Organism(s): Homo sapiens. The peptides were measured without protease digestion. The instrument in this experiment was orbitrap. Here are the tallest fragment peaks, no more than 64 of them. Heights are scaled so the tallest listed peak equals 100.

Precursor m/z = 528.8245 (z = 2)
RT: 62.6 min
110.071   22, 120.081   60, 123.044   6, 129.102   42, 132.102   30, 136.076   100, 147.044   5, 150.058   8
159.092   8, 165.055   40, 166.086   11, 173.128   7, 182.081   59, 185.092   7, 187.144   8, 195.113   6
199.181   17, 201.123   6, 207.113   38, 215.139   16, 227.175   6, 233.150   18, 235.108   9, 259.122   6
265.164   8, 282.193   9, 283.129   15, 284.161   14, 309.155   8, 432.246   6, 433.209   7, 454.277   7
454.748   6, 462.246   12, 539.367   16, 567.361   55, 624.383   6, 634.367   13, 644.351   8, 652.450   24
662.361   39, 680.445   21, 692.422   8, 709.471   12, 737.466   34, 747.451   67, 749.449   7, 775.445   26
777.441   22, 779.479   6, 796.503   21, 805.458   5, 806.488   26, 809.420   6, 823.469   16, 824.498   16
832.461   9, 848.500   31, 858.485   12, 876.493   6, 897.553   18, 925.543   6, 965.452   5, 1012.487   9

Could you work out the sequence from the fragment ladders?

Neutral precursor mass: 1055.634 Da, from m/z 528.8245 at charge 2+.

Series: b; read from: N-terminus; start: a proton (1.007):
b(n) 454.277: +453.270 = an open gap
b(n) 567.361: +113.084 = L/I
b(n) 680.445: +113.084 = L/I
b(n) 737.466: +57.021 = G
b(n) 824.498: +87.032 = S
b(n) 925.543: +101.045 = T
What remains between the final b ion and the whole peptide (MH+, less water)? 113.09 = L/I

Sequence with mass gaps: [453.270 Da]LLGSTL. L is written for L/I.

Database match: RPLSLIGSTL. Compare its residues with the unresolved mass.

RPLS weighs 453.270, for the gap of 453.270.
Calculated mass 1055.634 Da; observed 1055.634 Da.

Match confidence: 0.99
Fragment ions: y1 at 132.102; y2-H2O at 215.139; y2 at 233.150; b4 at 454.277; a5 at 539.367; b5 at 567.361; a6 at 652.450; b6 at 680.445; a7 at 709.471; b7 at 737.466; a8 at 796.503; b8-H2O at 806.488; b8 at 824.498; a9 at 897.553; b9 at 925.543
Apparently also in the isolation window: SFARLSLTY, 2+, precursor 529.29. Ions: y1 at 182.081; b2 at 235.108; y2 at 283.129; b4 at 462.246; b6 at 662.361; b7 at 775.445; y7 at 823.469; b8 at 876.493